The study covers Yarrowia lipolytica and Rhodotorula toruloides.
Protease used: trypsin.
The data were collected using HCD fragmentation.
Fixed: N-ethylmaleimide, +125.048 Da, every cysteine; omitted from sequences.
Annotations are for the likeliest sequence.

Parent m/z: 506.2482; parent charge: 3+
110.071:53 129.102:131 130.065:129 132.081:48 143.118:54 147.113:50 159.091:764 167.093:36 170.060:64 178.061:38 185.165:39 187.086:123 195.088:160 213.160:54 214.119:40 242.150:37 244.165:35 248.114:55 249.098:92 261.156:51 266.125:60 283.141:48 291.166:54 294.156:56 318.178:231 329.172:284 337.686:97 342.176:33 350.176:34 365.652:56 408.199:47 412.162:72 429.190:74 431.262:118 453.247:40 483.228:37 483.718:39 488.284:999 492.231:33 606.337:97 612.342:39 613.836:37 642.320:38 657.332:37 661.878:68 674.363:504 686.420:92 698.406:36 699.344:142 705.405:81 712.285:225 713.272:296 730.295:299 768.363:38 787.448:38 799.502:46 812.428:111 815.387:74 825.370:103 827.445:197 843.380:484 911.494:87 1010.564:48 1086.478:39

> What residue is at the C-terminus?
K, that is, lysine.

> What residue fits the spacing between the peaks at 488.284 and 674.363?
The residue mass of tryptophan (W) is 186.079, which matches the gap of 186.079.

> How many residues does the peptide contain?
12 residues in total.

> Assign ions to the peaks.
110.07 immonium H, 129.10 y1-H2O, 147.11 y1, 159.09 immonium W, 248.11 b2-H2O, 249.10 b2-NH3, 261.16 y2, 266.13 b2, 318.18 y3, 329.17 y6-NH3++, 337.69 y6++, 342.18 int(GLGN), 365.65 b5++, 412.16 b3-NH3, 429.19 b3, 431.26 y4, 488.28 y5, 657.33 y6-NH3, 674.36 y6, 712.29 b5-H2O, 713.27 b5-NH3, 730.30 b5, 787.45 y7, 815.39 a6, 825.37 b6-H2O, 843.38 b6, 1086.48 b8

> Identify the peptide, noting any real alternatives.
  QHYWDLWGLGNK, 0.99
Looks chimeric with: GHVNVVVIGHVDSGK, 3+, precursor 506.28. Ions: 195.09 b2, 291.17 y3, 294.16 b3, 408.20 b4, 606.34 b6, 642.32 y6, 699.34 y7, 705.41 b7, 812.43 y8, 911.49 y9, 1010.56 y10